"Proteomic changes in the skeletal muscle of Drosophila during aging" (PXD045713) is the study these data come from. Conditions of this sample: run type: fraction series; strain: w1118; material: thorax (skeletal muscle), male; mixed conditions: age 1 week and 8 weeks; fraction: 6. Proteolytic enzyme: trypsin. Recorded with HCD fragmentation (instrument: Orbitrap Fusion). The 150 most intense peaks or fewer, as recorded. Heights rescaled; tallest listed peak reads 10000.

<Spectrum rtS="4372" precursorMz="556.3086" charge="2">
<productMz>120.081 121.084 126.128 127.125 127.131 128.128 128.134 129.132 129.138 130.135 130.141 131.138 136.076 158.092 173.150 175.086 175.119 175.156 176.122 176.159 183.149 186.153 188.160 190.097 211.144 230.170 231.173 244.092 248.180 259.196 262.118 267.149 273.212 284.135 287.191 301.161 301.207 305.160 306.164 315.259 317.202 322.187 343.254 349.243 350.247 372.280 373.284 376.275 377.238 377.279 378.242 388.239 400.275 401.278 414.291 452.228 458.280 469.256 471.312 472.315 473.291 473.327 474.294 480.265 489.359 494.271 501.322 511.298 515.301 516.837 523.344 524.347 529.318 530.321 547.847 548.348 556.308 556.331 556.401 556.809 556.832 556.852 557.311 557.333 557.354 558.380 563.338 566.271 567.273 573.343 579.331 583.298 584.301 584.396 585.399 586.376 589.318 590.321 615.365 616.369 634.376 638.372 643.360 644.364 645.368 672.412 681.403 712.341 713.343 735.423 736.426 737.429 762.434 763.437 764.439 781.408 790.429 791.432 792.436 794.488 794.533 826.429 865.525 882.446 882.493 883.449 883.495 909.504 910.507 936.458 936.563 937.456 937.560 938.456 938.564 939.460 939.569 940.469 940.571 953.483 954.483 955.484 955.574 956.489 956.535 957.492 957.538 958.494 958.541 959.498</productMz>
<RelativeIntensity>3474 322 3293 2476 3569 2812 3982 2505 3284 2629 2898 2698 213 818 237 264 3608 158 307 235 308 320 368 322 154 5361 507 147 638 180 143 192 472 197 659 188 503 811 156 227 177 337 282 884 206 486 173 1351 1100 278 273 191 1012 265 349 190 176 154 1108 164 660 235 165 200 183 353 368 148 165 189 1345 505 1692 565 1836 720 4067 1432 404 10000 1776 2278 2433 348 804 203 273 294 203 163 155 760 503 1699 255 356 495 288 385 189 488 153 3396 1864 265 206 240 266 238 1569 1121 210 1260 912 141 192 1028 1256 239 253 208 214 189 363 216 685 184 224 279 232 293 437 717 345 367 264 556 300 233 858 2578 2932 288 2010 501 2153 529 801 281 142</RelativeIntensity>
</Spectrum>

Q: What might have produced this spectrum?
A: (tmt)-GIENFFR [secure, 99%]

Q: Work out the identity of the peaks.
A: 175.119 (y1) | 322.187 (y2) | 469.256 (y3) | 583.298 (y4) | 712.341 (y5) | 287.191 (b1) | 400.275 (b2) | 529.318 (b3) | 643.360 (b4) | 790.429 (b5) | 158.092 (y1-NH3) | 305.160 (y2-NH3) | 452.228 (y3-NH3) | 566.271 (y4-NH3) | 259.196 (a1) | 372.280 (a2) | 501.322 (a3) | 615.365 (a4) | 762.434 (a5) | 556.308 (precursor 2+) | 120.081 (immonium F) | 230.170 (tag ion) | 126.128 (reporter ion) | 127.125 (reporter ion) | 127.131 (reporter ion) | 128.128 (reporter ion) | 128.134 (reporter ion) | 129.132 (reporter ion) | 129.138 (reporter ion) | 130.135 (reporter ion) | 130.141 (reporter ion) | 131.138 (reporter ion) | 121.084 (immonium F 13C) | 176.122 (y1 13C) | 231.173 (tag ion 13C) | 306.164 (y2-NH3 13C) | 373.284 (a2 13C) | 401.278 (b2 13C) | 530.321 (b3 13C) | 567.273 (y4-NH3 13C) | 584.301 (y4 13C) | 616.369 (a4 13C) | 644.364 (b4 13C) | 645.368 (b4 13C2) | 713.343 (y5 13C) | 763.437 (a5 13C) | 764.439 (a5 13C2)